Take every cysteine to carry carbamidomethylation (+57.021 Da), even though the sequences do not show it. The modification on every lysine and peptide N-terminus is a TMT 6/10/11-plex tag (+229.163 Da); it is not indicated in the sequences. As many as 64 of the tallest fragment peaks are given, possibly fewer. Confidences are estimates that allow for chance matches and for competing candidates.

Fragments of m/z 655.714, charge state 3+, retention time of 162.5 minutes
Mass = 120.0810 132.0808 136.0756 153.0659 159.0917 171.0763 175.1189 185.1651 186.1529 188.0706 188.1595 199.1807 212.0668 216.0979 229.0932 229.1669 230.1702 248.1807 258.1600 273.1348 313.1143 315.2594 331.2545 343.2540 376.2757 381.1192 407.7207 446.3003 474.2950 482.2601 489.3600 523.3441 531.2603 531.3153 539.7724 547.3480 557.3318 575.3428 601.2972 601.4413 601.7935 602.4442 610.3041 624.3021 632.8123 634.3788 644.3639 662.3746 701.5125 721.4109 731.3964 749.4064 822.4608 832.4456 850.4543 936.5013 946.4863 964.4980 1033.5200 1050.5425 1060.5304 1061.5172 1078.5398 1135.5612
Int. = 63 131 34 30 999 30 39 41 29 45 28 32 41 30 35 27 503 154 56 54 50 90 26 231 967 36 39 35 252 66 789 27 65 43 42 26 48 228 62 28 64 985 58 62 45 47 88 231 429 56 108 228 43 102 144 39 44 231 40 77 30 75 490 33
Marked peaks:
376.2757 → y1 +K
489.3600 → y2 +I
602.4442 → y3 +L
701.5125 → y4 +V
343.2540 → b1 +L
474.2950 → b2 +M
575.3428 → b3 +T
662.3746 → b4 +S
749.4064 → b5 +S
850.4543 → b6 +T
964.4980 → b7 +N
1078.5398 → b8 +N
557.3318 → b3-H2O
644.3639 → b4-H2O
731.3964 → b5-H2O
832.4456 → b6-H2O
946.4863 → b7-H2O
1060.5304 → b8-H2O
1061.5172 → b8-NH3
315.2594 → a1
446.3003 → a2
547.3480 → a3
634.3788 → a4
721.4109 → a5
822.4608 → a6
936.5013 → a7
1050.5425 → a8
216.0979 → internal TN
229.0932 → internal NN
159.0917 → W immonium
230.1702 → tag ion
Sequence: LMTSSTNNWVLIK
Confidence: 99%
Elemental formula: C83[13C]8H151N19[15N]2O24S | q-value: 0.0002 | Protein: AP-3 complex subunit delta-1 (AP3D1, O14617) | Organism: Homo sapiens | Observed mass: 1964.120 Da | Order taken from the database: none

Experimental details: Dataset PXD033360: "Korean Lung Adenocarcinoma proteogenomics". The sample derives from Homo sapiens. The sample: material: lung tissue; clinical group: never-smoker lung adenocarcinoma without EGFR or ALK alteration; extract: tryptic peptides, high-pH reversed-phase fraction, global proteome; fraction: 3. Digestion enzyme: trypsin. Instrument: Q Exactive; fragmentation: HCD.